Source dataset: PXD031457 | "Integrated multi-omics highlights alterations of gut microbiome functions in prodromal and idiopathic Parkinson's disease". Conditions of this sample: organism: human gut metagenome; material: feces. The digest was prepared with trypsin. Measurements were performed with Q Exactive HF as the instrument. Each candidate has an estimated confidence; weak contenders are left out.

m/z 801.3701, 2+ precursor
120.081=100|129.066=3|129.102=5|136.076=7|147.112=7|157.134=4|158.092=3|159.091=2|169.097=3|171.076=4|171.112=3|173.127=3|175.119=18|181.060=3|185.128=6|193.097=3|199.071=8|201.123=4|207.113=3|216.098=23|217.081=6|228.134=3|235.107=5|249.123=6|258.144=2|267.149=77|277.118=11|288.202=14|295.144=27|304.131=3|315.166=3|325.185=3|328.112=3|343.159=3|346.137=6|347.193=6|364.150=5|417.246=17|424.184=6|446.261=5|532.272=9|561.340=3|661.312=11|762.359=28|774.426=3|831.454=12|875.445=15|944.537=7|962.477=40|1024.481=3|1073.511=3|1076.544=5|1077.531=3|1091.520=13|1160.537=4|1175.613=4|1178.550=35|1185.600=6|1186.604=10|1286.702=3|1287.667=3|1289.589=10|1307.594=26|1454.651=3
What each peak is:
120.081,imm. F
267.149,a2
962.477,y8
1178.550,y10
762.359,y6
295.144,b2
1307.594,y11
175.119,y1
417.246,y3
875.445,y7
288.202,y2
1091.520,y9
277.118,internal-FE
661.312,y5
1289.589,y11-18
532.272,y4
199.071,internal-ES-18
217.081,internal-ES
249.123,internal-FE-28
424.184,b3
346.137,internal-FES-18
364.150,internal-FES
1160.537,y10-18
201.123,internal-SL
1073.511,y9-18
173.127,internal-SL-28
1454.651,y12
158.092,y1-17
Proposed peptide: FFESESLTEDELR - very strong, 99%
Molecular formula: C70H104N16O27 | Error: -0.0 ppm | Explained intensity: 74% | Bonds covered: 12 of 12